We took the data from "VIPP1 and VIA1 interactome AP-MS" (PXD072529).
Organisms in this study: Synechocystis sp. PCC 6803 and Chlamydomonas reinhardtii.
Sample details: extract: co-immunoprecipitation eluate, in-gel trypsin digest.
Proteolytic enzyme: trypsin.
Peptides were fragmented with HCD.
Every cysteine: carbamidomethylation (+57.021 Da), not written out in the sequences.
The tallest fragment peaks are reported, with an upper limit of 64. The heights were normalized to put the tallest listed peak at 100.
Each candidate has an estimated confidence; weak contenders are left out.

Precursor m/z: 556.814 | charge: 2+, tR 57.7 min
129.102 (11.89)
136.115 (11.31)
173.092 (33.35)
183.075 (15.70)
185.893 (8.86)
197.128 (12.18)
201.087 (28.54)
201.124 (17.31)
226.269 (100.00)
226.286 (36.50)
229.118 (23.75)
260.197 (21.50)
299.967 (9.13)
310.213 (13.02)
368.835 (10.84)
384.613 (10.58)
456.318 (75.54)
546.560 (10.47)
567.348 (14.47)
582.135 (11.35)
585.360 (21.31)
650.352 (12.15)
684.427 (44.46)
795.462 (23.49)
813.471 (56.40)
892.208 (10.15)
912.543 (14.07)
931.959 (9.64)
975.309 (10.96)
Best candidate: EAVEVEPVLK (confidence 0.99)
Modified residues: none; Molecular formula: C50H85N11O17; Monoisotopic mass: 1111.6125 Da; Backbone bonds with an ion: 6 of 9; From protein: 38 kDa ribosome-associated protein (Rap38, Q6Y682); Organism: Chlamydomonas reinhardtii; Neutral mass: 1111.613 Da; Residues whose order the peaks leave open: E1-A2, P7-V8, L9-K10
Explained peaks: 456.318 = y4; 813.471 = y7; 684.427 = y6; 173.092 = a2; 201.087 = b2; 229.118 = internal-VE; 795.462 = y7-H2O; 260.197 = y2; 585.360 = y5; 201.124 = internal-VE-CO; 183.075 = b2-H2O; 567.348 = y5-H2O; 912.543 = y8; 310.213 = internal-PVL; 197.128 = internal-PV; 129.102 = y1-H2O